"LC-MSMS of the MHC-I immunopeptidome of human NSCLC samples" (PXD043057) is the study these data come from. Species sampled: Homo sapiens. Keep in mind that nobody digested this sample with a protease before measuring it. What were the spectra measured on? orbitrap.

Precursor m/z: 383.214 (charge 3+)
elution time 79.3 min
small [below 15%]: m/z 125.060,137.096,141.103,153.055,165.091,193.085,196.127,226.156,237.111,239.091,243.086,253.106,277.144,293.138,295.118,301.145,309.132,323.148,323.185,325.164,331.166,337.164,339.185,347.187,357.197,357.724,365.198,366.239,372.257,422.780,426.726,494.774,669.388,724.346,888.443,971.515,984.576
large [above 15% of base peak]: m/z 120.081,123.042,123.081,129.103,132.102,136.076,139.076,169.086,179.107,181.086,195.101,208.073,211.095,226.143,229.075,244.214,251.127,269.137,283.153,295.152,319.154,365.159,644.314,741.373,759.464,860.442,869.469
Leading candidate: KPMLQRDFI
Confidence: 0.95
Elemental formula: C52H86N14O13S
Precursor neutral mass: 1146.620 Da
Annotation: imm(F) at 120.08 | y(1) at 132.10 | b(2) at 226.16 | y(5)-17^2+ at 331.17 | b(3)-18 at 339.19 | b(3) at 357.20 | b(7)-17^2+ at 426.73 | b(7) at 869.47